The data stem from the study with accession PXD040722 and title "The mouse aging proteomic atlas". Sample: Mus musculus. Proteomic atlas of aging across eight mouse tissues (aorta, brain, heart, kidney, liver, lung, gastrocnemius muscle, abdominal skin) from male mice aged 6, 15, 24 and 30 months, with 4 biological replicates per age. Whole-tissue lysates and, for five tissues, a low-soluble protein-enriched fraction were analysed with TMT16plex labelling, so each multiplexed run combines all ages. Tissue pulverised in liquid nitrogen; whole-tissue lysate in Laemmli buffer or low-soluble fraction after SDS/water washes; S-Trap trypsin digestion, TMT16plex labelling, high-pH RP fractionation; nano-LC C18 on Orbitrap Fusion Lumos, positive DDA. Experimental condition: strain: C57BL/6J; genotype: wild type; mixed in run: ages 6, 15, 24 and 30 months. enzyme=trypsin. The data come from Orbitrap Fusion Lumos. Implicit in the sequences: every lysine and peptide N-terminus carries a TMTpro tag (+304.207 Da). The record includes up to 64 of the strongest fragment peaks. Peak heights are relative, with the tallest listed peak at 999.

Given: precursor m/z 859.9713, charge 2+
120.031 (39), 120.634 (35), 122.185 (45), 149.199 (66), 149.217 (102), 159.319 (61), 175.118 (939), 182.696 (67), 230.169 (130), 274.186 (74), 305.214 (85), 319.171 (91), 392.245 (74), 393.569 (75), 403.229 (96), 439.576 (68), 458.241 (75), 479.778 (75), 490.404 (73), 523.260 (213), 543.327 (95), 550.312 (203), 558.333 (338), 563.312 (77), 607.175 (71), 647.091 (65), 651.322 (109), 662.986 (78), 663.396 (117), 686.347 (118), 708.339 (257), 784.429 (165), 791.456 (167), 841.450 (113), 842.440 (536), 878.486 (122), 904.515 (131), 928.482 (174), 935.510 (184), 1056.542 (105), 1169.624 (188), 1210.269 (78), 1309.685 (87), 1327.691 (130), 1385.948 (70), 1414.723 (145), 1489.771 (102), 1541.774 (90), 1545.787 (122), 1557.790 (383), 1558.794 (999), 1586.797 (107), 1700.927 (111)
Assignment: SGTIQSGPEGNLVR
Confidence: 99%
Close rivals: none
PTMs: only the fixed ones
Molecular formula: C66[13C]7H124N20[15N]2O25
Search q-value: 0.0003
Organism: Mus musculus
Explained peaks:
y1	175.12
y5	558.33
b3	550.31
y11	1169.62
b7	935.51
y9	928.48
b5	791.46
y7	784.43
y13	1327.69
b6	878.49
b4	663.40
y8	841.45
y10	1056.54
y13-H2O	1309.69
intact tag	305.21
b1	392.25
y2	274.19